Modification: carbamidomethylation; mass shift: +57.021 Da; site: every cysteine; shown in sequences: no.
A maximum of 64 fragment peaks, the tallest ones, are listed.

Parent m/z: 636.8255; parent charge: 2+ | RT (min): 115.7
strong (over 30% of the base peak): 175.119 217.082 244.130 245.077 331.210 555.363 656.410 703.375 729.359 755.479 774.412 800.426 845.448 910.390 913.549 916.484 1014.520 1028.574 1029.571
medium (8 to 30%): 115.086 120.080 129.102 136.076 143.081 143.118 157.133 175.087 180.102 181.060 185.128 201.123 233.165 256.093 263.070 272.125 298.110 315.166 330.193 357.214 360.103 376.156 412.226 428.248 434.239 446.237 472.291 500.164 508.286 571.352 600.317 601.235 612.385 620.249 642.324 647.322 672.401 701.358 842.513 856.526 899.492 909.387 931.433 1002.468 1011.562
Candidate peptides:
#1 DEDGTVTPGILR | 0.99
Modifications: none | Error: +0.6 ppm | Bond coverage: 7 of 11 | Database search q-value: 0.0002 | Species: Mycobacterium tuberculosis | Observed mass: 1271.636 Da
Ion assignments: 175.119 y1, 217.082 a2, 245.077 b2, 360.103 b3, 500.164 b5-18, 555.363 y5, 656.410 y6, 755.479 y7, 856.526 y8, 913.549 y9, 1028.574 y10, 1029.571 y10 13C

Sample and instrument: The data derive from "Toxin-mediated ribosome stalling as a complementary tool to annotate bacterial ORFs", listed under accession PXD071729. Taxonomy: Mycobacterium tuberculosis H37Rv. Protease: trypsin. For these measurements the instrument was Orbitrap Eclipse.